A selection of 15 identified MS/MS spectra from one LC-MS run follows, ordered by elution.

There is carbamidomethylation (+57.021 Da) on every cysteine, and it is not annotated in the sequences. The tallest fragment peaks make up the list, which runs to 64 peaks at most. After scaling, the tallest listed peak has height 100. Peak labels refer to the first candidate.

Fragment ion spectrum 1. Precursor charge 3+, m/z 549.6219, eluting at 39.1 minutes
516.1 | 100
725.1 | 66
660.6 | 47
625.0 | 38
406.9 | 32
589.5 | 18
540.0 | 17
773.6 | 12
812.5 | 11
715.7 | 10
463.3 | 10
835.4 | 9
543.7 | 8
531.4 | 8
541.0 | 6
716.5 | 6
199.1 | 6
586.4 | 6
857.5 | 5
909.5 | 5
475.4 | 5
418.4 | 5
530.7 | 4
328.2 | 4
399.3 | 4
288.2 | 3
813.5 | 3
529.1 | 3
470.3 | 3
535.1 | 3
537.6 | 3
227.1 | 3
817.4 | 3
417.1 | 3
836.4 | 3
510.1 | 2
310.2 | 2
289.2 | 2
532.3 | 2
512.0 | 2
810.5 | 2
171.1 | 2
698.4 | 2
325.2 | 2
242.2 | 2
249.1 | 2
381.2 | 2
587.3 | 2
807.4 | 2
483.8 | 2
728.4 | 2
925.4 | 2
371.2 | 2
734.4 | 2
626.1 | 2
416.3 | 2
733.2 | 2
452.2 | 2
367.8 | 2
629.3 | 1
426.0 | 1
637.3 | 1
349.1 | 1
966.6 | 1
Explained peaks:
171.1 a2+
199.1 b2+
310.2 b3-H2O+
328.2 b3+
406.9 y7++
418.4 b8++
463.3 b13+++
470.3 b5+
475.4 y8++
516.1 y14+++
540.0 y9++
543.7 p-H2O+++
586.4 y5+
587.3 y5+ isotope
589.5 y10++
625.0 y11++
660.6 y12++
698.4 b7+
725.1 y13++
773.6 y14++
812.5 y7+
813.5 y7+ isotope
835.4 b8+
836.4 b8+ isotope
Likeliest peptide: TPEAAVEHPEAVRQL
ID confidence: secure, 99%
Could also be: none
Calculated mass: 1645.8424 Da | Bond coverage: 10 of 14 | Organism: Homo sapiens | Order not shown by the fragments: P9-E10, A11-R13, Q14-L15

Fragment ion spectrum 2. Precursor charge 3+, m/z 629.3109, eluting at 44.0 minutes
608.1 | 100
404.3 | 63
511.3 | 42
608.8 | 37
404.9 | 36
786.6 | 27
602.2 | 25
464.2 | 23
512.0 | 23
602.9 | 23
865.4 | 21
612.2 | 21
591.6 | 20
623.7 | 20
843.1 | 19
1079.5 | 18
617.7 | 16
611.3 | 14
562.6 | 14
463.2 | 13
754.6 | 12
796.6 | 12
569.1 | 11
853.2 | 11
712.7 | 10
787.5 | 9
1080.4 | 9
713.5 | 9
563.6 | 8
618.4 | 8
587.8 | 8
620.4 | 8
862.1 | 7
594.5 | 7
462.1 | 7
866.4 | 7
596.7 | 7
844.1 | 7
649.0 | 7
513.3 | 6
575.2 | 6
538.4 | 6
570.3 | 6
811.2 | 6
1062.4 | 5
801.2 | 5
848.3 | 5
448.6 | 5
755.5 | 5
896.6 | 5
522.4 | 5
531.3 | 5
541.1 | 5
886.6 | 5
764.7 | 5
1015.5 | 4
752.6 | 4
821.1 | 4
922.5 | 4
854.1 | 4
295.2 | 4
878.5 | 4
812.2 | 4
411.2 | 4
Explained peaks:
295.2 y2+
404.3 y6++
511.3 y8++
538.4 y4+
562.6 y13+++
569.1 y9++ or b14+++
591.6 y14+++
596.7 b10++
623.7 p-H2O+++
649.0 y10++
712.7 y11++
786.6 y12++
796.6 b13++
843.1 y13++
853.2 b14++
865.4 b7+
866.4 b7+ isotope
886.6 y14++
922.5 y7+
1079.5 b9+
1080.4 b9+ isotope
Likeliest peptide: NSIM(ox)KCDVDIRKDLY
ID confidence: secure, 99%
Could also be: none
Calculated mass: 1884.9074 Da | Bond coverage: 12 of 14 | Order not shown by the fragments: C6-D7, K12-D13

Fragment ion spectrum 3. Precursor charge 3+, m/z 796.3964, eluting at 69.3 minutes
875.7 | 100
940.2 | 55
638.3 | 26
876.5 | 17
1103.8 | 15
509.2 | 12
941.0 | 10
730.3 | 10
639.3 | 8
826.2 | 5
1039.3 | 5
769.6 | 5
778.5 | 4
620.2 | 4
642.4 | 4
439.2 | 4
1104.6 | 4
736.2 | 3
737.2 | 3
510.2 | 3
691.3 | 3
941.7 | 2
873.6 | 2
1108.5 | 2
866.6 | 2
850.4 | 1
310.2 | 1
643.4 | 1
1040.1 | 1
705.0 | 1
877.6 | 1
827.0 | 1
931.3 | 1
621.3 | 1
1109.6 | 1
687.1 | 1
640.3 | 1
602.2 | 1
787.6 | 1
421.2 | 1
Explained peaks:
509.2 y4+
510.2 y4+ isotope
620.2 y5-H2O+
621.3 y5-H2O+ isotope
638.3 y5+
639.3 y5+ isotope
642.4 b7+
643.4 b7+ isotope
730.3 b21-H2O+++
736.2 b21+++
769.6 b15++
826.2 b16++
873.6 y15++
875.7 b17++
940.2 b18++
1039.3 b20++
1103.8 b21++
Likeliest peptide: RGVGGSQPPDIDKTELVEPTEY
ID confidence: probable, 90%
Could also be: none
Calculated mass: 2386.1652 Da | Bond coverage: 7 of 21 | Organism: Homo sapiens | Order not shown by the fragments: R1-Q7, P8-E15, P19-T20

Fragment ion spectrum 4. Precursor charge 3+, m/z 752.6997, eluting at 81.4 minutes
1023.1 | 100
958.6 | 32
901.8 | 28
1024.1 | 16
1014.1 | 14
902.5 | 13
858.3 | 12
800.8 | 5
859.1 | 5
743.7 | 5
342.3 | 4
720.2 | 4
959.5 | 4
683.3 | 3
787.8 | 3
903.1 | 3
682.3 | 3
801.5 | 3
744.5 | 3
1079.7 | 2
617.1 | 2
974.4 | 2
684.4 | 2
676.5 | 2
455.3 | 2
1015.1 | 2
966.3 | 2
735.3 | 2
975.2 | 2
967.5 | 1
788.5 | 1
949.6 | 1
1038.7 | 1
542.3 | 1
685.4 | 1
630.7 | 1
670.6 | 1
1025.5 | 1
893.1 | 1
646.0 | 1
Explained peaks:
617.1 y10++
683.3 y5+
743.7 y13++
800.8 y14++
858.3 y15++
901.8 y16++
Likeliest peptide: VIELSDNPGVHEPGEPEFKY
ID confidence: probable, 90%
Could also be: none
Calculated mass: 2255.0746 Da | Bond coverage: 6 of 19 | Organism: Homo sapiens | Order not shown by the fragments: V1-L4, P8-V10, H11-E15, P16-Y20

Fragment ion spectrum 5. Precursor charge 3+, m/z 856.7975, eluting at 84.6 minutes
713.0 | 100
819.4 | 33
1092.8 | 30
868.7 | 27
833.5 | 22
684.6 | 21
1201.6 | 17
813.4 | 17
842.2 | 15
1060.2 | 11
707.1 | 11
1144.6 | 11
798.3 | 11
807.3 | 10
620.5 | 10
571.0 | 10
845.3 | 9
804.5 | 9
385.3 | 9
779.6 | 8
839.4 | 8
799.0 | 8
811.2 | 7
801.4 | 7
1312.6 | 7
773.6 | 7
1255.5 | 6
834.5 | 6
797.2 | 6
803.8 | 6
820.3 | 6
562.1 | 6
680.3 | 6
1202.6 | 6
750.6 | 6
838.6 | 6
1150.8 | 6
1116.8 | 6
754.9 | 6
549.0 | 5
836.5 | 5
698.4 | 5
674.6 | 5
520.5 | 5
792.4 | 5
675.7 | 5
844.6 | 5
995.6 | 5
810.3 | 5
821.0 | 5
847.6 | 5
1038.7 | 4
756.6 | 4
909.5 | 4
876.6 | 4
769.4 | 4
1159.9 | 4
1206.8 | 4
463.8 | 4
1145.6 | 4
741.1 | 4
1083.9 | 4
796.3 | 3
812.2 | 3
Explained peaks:
385.3 b3+
463.8 b8++
520.5 b9++
571.0 b10++
620.5 b11++
684.6 b12++
713.0 b13++
779.6 b21+++
811.2 b15++
833.5 y7+
834.5 y7+ isotope
868.7 b16++
909.5 b8-NH3+
1092.8 y20++
1144.6 y10+
1145.6 y10+ isotope
1201.6 y11+
1202.6 y11+ isotope
1206.8 y22++
1312.6 y12-NH3+
Likeliest peptide: RLDRNTGLITVQGPVDREDLSTL
ID confidence: secure, 99%
Could also be: none
Calculated mass: 2567.3667 Da | Bond coverage: 11 of 22 | Organism: Homo sapiens | Order not shown by the fragments: L2-D3, R4-L8, P14-V15, R17-S21, T22-L23

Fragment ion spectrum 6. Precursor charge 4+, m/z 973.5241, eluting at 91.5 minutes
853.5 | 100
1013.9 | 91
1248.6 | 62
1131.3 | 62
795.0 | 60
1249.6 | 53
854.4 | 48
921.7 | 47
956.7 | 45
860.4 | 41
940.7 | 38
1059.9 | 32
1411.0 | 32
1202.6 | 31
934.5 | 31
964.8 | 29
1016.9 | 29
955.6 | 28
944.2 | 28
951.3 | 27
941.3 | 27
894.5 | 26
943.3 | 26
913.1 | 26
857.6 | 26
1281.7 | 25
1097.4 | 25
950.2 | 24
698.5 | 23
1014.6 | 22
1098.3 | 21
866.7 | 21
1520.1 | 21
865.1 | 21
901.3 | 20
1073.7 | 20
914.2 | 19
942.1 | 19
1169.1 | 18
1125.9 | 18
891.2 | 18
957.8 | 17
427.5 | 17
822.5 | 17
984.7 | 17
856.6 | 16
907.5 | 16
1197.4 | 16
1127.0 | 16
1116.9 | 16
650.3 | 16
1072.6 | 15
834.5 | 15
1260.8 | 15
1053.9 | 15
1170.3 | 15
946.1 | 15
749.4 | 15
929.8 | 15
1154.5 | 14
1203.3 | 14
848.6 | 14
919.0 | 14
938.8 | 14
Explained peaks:
427.5 y7++
698.5 y12++ or b7-NH3+
853.5 y7+
854.4 y7+ isotope
940.7 y25+++
955.6 b18-H2O++
964.8 b18++
1013.9 b28+++
1016.9 y27+++
1059.9 y28+++
1072.6 b10+
1097.4 y29+++
1131.3 y30+++
1202.6 y32+++
1248.6 b23++
1260.8 y22++
1520.1 b28++
Likeliest peptide: TGKTITLEVEPSDTIENVKAKIQDKEGIPPDQQRL
ID confidence: probable, 90%
Could also be: none
Calculated mass: 3890.0637 Da | Bond coverage: 10 of 34 | Order not shown by the fragments: T1-K3, T4-I5, V9-E10, P11-D13, T14-V18, K19-Q23, D24-I28, P29-L35

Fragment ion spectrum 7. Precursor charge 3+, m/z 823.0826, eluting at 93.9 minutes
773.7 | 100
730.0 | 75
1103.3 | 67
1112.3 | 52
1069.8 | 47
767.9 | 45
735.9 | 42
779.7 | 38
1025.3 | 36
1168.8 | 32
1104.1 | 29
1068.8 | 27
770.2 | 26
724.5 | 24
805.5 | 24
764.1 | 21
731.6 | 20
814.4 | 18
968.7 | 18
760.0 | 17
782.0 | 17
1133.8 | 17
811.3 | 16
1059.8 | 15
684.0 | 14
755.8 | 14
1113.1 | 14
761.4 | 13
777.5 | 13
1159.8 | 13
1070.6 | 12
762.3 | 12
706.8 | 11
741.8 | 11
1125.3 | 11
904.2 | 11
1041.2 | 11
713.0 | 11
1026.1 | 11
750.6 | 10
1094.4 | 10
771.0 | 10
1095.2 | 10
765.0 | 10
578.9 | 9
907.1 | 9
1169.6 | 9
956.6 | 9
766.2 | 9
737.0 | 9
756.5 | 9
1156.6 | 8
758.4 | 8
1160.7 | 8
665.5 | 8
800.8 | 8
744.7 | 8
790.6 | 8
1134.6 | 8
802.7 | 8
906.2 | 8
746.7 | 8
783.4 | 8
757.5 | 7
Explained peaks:
758.4 y7-H2O+
779.7 b22+++
904.2 b17++
968.7 b18++
1025.3 b19++
1041.2 y19++
1068.8 b20++
1069.8 y20++
1103.3 b21-H2O++
1112.3 b21++
1133.8 y21++
1168.8 b22++
Likeliest peptide: SNQGGLVHPKTSIEDQDELSSLL
ID confidence: secure, 99%
Could also be: none
Calculated mass: 2466.2238 Da | Bond coverage: 9 of 22 | Organism: Homo sapiens | Order not shown by the fragments: S1-N2, G5-D17

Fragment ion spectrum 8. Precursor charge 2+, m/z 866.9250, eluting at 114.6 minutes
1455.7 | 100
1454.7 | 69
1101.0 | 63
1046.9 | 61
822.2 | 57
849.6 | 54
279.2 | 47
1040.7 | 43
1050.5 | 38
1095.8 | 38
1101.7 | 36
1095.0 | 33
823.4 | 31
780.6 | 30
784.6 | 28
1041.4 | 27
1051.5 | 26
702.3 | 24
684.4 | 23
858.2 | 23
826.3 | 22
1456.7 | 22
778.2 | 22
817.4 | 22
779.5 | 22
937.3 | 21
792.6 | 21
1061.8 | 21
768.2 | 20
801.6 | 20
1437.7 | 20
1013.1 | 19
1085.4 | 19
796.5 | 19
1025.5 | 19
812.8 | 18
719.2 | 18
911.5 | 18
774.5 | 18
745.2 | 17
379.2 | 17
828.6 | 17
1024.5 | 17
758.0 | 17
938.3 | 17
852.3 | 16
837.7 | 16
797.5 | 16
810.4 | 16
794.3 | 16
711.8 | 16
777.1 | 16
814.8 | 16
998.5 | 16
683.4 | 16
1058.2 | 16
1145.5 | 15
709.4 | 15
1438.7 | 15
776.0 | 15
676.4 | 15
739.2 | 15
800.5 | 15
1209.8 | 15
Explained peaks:
279.2 y2+
683.4 b7+
779.5 b8-NH3+
796.5 b8+
858.2 p-H2O++
911.5 b9+
937.3 y8+
1040.7 b10+
1050.5 y9+
1051.5 y9+ isotope
1437.7 b14-NH3+
1438.7 b14-NH3+ isotope
1454.7 b14+
Likeliest peptide: VGVTINVLDENDNAPY
ID confidence: probable, 90%
Could also be: none
Calculated mass: 1731.8315 Da | Bond coverage: 5 of 15 | Organism: Homo sapiens | Order not shown by the fragments: V1-V7, N11-A14, P15-Y16

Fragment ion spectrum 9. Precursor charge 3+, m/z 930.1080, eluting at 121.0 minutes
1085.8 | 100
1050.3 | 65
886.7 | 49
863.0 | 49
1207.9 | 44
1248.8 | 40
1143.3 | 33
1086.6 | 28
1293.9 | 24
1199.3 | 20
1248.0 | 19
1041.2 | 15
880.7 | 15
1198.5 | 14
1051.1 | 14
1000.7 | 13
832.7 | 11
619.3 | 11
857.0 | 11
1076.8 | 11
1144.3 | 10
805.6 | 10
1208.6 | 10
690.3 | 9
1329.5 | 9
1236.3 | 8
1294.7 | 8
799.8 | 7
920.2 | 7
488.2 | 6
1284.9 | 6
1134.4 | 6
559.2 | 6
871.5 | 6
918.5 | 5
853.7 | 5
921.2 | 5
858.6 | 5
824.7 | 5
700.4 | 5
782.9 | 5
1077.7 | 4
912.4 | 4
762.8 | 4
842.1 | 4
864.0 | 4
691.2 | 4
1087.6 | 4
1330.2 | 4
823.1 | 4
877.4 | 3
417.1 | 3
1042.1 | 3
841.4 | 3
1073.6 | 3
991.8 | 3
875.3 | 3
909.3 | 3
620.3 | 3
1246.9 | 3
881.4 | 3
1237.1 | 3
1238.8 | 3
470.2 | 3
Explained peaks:
619.3 y6+
620.3 y6+ isotope
690.3 y7+
691.2 y7+ isotope
805.6 b22+++
823.1 b15++
858.6 b16++
863.0 b24+++
871.5 b8+
886.7 b25+++
1000.7 b18++
1041.2 b19-H2O++
1050.3 b19++
1076.8 b20-H2O++
1085.8 b20++
1143.3 b21++
1198.5 b22-H2O++
1207.9 b22++
1236.3 b23++
1293.9 b24++
1329.5 b25++
1330.2 y25++
Likeliest peptide: EKISGQEVNEAACDIARQVADEGDAL
ID confidence: probable, 90%
Could also be: none
Calculated mass: 2787.2981 Da | Bond coverage: 12 of 25 | Organism: Homo sapiens | Order not shown by the fragments: K2-V8, N9-I15, R17-Q18

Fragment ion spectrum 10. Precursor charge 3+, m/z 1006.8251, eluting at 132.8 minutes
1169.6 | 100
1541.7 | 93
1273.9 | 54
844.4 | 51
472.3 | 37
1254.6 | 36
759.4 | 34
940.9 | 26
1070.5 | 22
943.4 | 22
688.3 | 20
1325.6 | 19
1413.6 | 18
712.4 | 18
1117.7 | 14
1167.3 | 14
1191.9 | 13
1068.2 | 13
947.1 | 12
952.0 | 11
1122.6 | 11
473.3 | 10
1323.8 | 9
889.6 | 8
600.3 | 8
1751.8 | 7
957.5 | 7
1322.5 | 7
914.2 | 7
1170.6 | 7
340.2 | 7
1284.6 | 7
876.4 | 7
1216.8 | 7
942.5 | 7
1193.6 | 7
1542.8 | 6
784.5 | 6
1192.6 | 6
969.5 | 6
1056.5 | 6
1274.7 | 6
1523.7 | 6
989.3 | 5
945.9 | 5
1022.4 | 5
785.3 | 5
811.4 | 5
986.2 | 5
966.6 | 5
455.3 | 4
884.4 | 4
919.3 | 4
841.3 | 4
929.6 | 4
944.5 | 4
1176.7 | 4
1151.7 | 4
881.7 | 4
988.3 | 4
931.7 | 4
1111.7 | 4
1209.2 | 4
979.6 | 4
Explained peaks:
455.3 y4-H2O+
472.3 b5+
712.4 y20+++
784.5 y15++
884.4 b9+
889.6 y17++
919.3 y8+
947.1 y18++
952.0 b28+++
969.5 a10+
979.6 b10-H2O+
1068.2 y20++
1117.7 y21++
1167.3 y22++
1209.2 b24++
1216.8 y23++
1273.9 b25++
1322.5 b26++
1323.8 y25++
1413.6 y13+
Likeliest peptide: ADGEVDVVVLEDPLPGGKGHDSTEEPPLF
ID confidence: secure, 99%
Could also be: none
Calculated mass: 3017.4506 Da | Bond coverage: 15 of 28 | Organism: Homo sapiens | Order not shown by the fragments: A1-E4, L10-E11, P13-L14, P15-G16, G17-D21, S22-E24, P27-L28

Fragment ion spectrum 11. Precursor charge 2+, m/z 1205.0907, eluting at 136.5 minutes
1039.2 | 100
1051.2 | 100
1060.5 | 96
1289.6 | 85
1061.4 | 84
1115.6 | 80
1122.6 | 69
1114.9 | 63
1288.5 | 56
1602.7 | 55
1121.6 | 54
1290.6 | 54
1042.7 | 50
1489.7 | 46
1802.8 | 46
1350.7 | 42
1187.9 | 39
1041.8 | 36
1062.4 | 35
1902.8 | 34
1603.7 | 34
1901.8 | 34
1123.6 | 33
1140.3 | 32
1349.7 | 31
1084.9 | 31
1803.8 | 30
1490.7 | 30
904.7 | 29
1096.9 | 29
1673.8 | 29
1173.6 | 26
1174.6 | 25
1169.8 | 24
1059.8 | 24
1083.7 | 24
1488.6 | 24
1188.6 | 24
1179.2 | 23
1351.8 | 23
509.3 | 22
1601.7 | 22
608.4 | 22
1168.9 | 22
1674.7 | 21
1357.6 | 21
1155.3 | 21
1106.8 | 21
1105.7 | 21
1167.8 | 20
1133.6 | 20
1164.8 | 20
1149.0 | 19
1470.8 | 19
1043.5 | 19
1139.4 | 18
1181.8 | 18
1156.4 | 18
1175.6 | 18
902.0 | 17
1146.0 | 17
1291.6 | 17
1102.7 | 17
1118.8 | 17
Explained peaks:
509.3 y4+
608.4 y5+
1060.5 b9+
1121.6 y10+
1173.6 b10+
1288.5 b11+
1349.7 y12+
1357.6 b12-H2O+
1470.8 b13-H2O+
1488.6 b13+
1601.7 b14+
1673.8 y15-H2O+
1674.7 y15-H2O+ isotope
Likeliest peptide: SMDNNRNLDLDSIIAEVKAQY
ID confidence: probable, 90%
Could also be: none
Calculated mass: 2408.1642 Da | Bond coverage: 7 of 20 | Order not shown by the fragments: S1-D9, S12-I13, A15-E16, K18-Y21

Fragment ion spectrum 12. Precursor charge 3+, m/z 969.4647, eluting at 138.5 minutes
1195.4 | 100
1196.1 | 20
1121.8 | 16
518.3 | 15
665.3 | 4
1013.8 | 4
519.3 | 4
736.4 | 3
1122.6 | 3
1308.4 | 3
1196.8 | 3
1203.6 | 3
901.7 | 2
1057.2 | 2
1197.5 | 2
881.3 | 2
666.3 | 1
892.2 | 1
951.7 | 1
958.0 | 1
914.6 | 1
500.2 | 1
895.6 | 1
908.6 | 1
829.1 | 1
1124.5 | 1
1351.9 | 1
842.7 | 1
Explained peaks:
518.3 y4+
665.3 y5+
666.3 y5+ isotope
1013.8 b18++
1057.2 b19++
1121.8 b20++
1195.4 b21++
1308.4 b23++
Likeliest peptide: ARSNLDEDIIAEENIVSRSEFPESW
ID confidence: probable, 90%
Could also be: none
Calculated mass: 2905.3730 Da | Bond coverage: 5 of 24 | Organism: Homo sapiens | Order not shown by the fragments: A1-R18, P22-E23, S24-W25

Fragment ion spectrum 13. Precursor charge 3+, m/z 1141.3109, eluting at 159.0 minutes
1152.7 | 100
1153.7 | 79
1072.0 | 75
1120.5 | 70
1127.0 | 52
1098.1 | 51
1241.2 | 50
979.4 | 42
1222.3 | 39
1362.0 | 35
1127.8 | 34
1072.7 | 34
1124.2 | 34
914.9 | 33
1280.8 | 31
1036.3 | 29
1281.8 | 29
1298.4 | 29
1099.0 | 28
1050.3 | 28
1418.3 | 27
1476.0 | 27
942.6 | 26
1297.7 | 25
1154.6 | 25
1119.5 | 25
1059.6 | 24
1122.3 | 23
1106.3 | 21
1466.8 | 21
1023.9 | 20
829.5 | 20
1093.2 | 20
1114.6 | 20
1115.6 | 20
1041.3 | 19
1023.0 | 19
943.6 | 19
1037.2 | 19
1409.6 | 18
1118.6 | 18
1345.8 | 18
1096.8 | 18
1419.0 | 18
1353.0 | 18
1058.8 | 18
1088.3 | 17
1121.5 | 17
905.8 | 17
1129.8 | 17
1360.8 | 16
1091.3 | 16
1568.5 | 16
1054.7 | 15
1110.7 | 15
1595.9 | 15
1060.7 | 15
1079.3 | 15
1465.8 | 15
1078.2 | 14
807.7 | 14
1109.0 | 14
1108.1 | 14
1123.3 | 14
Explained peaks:
807.7 b14++
829.5 y7+
914.9 b16++
942.6 y8+
943.6 y8+ isotope
979.4 b17++
1036.3 b18++
1072.0 b19++
1098.1 b29+++
1152.7 y10+
1153.7 y10+ isotope
1241.2 b22++
1280.8 y11+
1281.8 y11+ isotope
1465.8 y13+
1595.9 b14-H2O+
Likeliest peptide: FKTIEDLRNKIIAATIENAQPILQIDNARL
ID confidence: probable, 90%
Could also be: none
Calculated mass: 3420.9093 Da | Bond coverage: 9 of 29 | Organism: Homo sapiens | Order not shown by the fragments: F1-A14, T15-I16, P21-I22, Q24-R29

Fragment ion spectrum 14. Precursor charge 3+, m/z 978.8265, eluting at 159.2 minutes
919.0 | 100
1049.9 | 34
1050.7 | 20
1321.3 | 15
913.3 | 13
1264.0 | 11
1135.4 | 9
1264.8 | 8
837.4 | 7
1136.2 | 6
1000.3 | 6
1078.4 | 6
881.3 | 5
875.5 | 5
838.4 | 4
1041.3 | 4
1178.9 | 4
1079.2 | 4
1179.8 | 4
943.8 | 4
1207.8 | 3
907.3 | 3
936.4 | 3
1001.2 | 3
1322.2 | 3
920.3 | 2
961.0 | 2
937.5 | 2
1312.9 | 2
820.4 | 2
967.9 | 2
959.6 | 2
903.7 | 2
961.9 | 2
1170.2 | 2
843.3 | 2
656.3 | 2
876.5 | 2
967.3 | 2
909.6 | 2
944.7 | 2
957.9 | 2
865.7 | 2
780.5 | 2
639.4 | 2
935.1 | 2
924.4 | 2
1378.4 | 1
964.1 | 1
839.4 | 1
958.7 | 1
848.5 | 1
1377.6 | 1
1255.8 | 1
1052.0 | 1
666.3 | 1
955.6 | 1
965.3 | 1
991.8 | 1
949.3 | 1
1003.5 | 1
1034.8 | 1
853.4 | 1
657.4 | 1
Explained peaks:
837.4 y8+
838.4 y8+ isotope
875.5 b7+
876.5 b7+ isotope
936.4 y9+
943.8 b16++
1000.3 b17++
1049.9 b18++
1078.4 b19++
1135.4 b20++
1178.9 b21++
1264.0 b23++
Likeliest peptide: DNKDLECVTNLQEVARIVGNSGLNIY
ID confidence: probable, 90%
Could also be: none
Calculated mass: 2933.4553 Da | Bond coverage: 8 of 25 | Organism: Homo sapiens | Order not shown by the fragments: D1-C7, V8-R16, G22-L23, N24-Y26

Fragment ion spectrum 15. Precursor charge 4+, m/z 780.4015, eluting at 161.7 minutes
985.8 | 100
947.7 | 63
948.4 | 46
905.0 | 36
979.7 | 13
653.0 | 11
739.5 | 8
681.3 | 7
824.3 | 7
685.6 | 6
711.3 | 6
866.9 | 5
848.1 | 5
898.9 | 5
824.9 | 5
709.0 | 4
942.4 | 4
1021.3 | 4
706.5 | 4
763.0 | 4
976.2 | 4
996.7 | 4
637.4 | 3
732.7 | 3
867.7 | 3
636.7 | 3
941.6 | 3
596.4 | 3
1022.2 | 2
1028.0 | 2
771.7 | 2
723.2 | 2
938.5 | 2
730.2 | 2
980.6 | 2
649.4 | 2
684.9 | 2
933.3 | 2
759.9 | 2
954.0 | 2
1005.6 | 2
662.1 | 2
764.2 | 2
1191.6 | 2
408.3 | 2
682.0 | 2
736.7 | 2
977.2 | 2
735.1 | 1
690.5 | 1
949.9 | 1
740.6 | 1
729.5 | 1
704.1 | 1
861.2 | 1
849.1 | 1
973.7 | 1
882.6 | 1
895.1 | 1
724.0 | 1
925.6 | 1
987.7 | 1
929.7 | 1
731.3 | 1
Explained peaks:
947.7 b28+++
1021.3 y19++
Likeliest peptide: LFSDGNSQGATPAAIEKAVQEAQRAGIEIF
ID confidence: probable, 90%
Could also be: none
Calculated mass: 3117.5731 Da | Bond coverage: 2 of 29 | Organism: Homo sapiens | Order not shown by the fragments: L1-T11, P12-E28, I29-F30

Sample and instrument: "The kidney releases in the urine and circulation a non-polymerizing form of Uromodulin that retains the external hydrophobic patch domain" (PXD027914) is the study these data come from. Sample source (organism): Homo sapiens. Sample conditions: method: Orbitrap Fusion Lumos, chymotrypsin digest, CID. Peptides were produced with chymotrypsin as the protease. Fragmentation used: CID. Fragment masses are of low resolution, good to about 0.5 m/z.